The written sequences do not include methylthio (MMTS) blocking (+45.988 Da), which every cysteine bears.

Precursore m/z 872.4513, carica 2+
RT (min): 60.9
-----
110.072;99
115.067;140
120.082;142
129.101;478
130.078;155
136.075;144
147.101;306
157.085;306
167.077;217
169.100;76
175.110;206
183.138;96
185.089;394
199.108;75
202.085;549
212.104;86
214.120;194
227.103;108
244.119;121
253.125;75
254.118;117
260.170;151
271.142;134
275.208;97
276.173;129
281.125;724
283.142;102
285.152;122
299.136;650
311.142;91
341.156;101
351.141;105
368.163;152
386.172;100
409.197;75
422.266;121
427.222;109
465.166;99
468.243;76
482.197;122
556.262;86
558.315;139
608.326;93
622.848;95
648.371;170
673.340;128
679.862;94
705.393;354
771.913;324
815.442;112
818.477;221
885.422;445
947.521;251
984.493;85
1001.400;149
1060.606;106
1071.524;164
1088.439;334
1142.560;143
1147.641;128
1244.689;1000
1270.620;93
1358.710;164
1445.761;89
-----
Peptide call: SNPSNPSIELGPEFKK (99%)
Precursor mass error: +2.4 ppm | Share of listed intensity explained: 51% | Backbone bonds with an ion: 11 of 15 | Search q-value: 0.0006 | Precursor neutral mass: 1742.888 Da | Order taken from the database: S1-N2, P12-F14
Interpreted peaks: y2 275.208, y5 648.371, y6 705.393, y7 818.477, y8 947.521, y9 1060.606, y10 1147.641, y11 1244.689, y11++ 622.848, y13 1445.761, y14++ 771.913, b2 202.085, b3 299.136, b4 386.172, y1-H2O 129.101, b3-H2O 281.125, b5-H2O 482.197, a3 271.142, int. PE-CO 199.108, int. NP 212.104, int. PE 227.103, int. FK 276.173, int. PSIE 427.222, immonium F 120.082

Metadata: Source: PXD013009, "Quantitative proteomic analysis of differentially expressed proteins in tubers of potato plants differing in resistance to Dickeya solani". The analysed material came from Solanum tuberosum. The study compares tuber proteomes of potato cultivars and diploid Solanum hybrid clones that are highly resistant or susceptible to the soft-rot bacterium Dickeya solani. Tubers were wounded and inoculated with bacteria, mock-inoculated with water, or left intact, and sampled 8 hours later for label-free proteomics. Experimental condition: material: tuber tissue. The proteins were cleaved with trypsin. Measurements were performed with Q Exactive as the instrument.